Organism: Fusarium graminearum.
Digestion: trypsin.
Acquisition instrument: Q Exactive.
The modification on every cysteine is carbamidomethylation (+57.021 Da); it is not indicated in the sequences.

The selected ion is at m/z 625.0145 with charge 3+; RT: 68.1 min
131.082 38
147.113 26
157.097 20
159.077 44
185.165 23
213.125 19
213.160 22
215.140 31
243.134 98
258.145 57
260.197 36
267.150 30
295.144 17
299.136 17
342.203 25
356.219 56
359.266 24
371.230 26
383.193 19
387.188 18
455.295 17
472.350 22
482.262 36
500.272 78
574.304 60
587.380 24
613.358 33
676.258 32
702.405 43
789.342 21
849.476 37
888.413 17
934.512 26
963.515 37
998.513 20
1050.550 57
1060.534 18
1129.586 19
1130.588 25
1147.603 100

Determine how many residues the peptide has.
Residue count: 17.

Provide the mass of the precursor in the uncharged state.
M = (m/z − 1.00728) × 3 = 1872.022 Da.

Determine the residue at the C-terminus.
K, lysine.

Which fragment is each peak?
a2 at 131.08, y1 at 147.11, b2 at 159.08, int. VI-28 at 185.17, int. VI at 213.16, int. IE-28 at 215.14, int. IE at 243.13, b3 at 258.15, y2 at 260.20, int. PSN at 299.14, int. VIE at 342.20, int. IEL at 356.22, y3 at 359.27, b4 at 371.23, y4 at 472.35, y8(2+) at 482.26, b5 at 500.27, y10(2+) at 574.30, y5 at 587.38, b6 at 613.36, int. PSNFDD at 676.26, y6 at 702.41, y7 at 849.48, y8 at 963.52, y9 at 1050.55, y10-18 at 1129.59, y10-18 isotope at 1130.59, y10 at 1147.60

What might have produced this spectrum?
SAVIELLPSNFDDIVLK
Probability: 99%